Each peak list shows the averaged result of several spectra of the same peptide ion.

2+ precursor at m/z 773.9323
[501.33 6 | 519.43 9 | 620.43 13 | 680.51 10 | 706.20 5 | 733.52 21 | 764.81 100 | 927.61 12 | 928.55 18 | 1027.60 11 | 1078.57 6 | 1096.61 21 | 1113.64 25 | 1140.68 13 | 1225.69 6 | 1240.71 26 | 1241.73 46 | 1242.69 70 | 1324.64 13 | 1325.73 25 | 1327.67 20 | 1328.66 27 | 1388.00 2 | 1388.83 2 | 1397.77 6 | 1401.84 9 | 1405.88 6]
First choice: [+304.2054]-EDAIEYAK[+304.2054]
Confidence: very likely
Close rivals: none
Calculated mass: 1545.8500 Da | Intensity explained: 38% | Cleavages seen: 4 of 7 | From protein: Argininosuccinate synthase, chloroplastic (At4g24830, Q9SZX3) | Species: Arabidopsis thaliana | Residues whose order the peaks leave open: D2-A3, E5-A7
Peak identities:
620.43,b3
733.52,b4
764.81,precursor-H2O^2
927.61,y5
1078.57,b7-H2O
1096.61,b7
1113.64,y7

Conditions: Sample source (organism): Arabidopsis thaliana. Precursor fragmentation: CID. Fragment m/z values are accurate only to about 0.5.